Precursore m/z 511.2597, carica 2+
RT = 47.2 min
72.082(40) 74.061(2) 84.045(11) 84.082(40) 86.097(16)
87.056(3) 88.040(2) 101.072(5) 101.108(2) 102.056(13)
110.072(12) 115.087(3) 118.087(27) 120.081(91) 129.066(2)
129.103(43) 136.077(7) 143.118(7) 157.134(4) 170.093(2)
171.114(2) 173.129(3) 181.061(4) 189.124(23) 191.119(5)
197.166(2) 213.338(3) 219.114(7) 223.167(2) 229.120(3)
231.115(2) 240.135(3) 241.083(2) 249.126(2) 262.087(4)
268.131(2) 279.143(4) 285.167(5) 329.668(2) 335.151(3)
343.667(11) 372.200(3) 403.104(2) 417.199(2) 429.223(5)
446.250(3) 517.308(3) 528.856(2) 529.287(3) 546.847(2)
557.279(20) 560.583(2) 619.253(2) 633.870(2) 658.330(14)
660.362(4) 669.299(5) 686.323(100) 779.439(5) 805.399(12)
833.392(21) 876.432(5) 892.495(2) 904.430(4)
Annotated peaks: imm V = 72.082; imm E-18 = 84.045; imm Q = 101.072; imm E = 102.056; y1 = 118.087; imm F = 120.081; y2-18 = 171.114; y2 = 189.124; int(FA-28) = 191.119; int(FA) = 219.114; b5^2 = 279.143; b2 = 285.167; b6-17^2 = 335.151; b6^2 = 343.667; b3 = 372.200; b7^2 = 417.199; b4 = 429.223; a5 = 529.287; b5 = 557.279; a6 = 658.330; b6-17 = 669.299; b6 = 686.323; a7 = 805.399; b7 = 833.392; a8 = 876.432; b8 = 904.430
Candidate: RQSGQEFAV - 0.99
Calculated mass: 1020.4989 Da
Precursor mass error: +5.9 ppm
Cleavages seen: 7 of 8
Organism: Homo sapiens
Order not fixed by the main ion series: R1-Q2

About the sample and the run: Material from Homo sapiens was analysed. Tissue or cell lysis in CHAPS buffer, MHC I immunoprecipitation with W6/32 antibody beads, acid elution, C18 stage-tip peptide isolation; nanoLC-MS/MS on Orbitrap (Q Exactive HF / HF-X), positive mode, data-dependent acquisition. Conditions of this sample: extract: MHC class I immunoprecipitated peptides. Enzyme field: none; sample not digested.